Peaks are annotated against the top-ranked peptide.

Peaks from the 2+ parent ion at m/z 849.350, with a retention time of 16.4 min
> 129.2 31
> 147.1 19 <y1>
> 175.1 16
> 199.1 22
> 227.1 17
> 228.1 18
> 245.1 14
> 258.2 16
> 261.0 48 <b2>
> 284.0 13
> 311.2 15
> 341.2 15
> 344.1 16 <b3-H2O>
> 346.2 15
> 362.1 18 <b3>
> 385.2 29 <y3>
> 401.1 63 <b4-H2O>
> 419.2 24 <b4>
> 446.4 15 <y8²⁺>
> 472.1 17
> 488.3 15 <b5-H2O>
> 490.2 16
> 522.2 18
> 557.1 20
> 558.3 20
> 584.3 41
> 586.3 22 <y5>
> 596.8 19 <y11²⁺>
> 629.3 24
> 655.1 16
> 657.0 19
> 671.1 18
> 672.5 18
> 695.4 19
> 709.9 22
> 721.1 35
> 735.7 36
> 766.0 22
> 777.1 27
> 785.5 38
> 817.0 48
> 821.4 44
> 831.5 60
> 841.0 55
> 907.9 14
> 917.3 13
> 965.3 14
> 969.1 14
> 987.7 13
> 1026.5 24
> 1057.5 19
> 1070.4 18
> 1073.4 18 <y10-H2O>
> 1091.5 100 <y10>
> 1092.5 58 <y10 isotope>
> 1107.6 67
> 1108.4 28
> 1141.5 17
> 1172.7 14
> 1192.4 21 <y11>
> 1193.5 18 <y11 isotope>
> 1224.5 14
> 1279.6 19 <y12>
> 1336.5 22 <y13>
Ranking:
1. (ac)-AM(ox)TGSTPCSSMSNHTK (0.98)
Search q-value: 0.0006
Source protein: Serine/threonine-protein kinase 38 (Stk38, Q91VJ4)
Residues: 2-17
Species: Mus musculus
Measured neutral mass: 1696.685 Da
Residues the ladder does not order: A1-M2, P7-C8, S9-M11, S12-N13, H14-T15

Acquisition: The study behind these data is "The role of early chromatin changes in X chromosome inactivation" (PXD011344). The analysed material came from Mus musculus. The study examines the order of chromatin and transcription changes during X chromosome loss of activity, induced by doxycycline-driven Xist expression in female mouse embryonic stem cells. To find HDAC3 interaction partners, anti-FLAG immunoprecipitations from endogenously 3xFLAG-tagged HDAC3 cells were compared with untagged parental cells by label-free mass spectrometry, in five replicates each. Digestion enzyme: trypsin. MS instrument: Orbitrap Fusion | fragmentation: HCD. The fragment scans are low resolution (about ±0.5 m/z).